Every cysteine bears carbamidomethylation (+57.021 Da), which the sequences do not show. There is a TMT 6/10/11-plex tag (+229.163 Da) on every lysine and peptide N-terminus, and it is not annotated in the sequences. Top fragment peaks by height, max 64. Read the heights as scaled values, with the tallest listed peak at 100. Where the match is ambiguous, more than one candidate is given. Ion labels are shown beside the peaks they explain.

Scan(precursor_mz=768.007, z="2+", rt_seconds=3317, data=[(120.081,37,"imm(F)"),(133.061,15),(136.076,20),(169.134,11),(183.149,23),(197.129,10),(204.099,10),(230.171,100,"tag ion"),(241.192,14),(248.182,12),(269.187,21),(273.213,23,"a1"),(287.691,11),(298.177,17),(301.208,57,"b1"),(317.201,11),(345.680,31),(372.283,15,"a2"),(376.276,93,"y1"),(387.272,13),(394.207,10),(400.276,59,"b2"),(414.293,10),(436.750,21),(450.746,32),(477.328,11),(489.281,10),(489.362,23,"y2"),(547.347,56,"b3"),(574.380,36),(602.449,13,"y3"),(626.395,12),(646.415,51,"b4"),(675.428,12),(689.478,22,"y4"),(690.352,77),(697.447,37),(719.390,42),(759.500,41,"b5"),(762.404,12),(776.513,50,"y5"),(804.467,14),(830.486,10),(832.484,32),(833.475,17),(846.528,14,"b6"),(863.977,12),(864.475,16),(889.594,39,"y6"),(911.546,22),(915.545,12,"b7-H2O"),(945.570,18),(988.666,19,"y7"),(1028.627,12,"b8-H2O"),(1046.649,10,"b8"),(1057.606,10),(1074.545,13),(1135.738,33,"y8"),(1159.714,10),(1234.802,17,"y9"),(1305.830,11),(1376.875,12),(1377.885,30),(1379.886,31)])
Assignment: AVFVLSSLLK
Match confidence: confident, 99%
Mods: only the fixed ones; Chemical formula: C68[13C]8H129N13[15N]2O17; Calculated mass: 1533.9900 Da; Matched intensity: 50%; Bond coverage: 9 of 9; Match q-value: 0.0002; Residues whose order the peaks leave open: none

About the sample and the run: The origin of the sample is Rattus norvegicus. Sample conditions: material: adenohypophysis; multiplexed conditions: negative control and GnRH (gonadorelin) treated. The proteins had been digested by trypsin. Instrument: Q Exactive HF (fragmentation by HCD).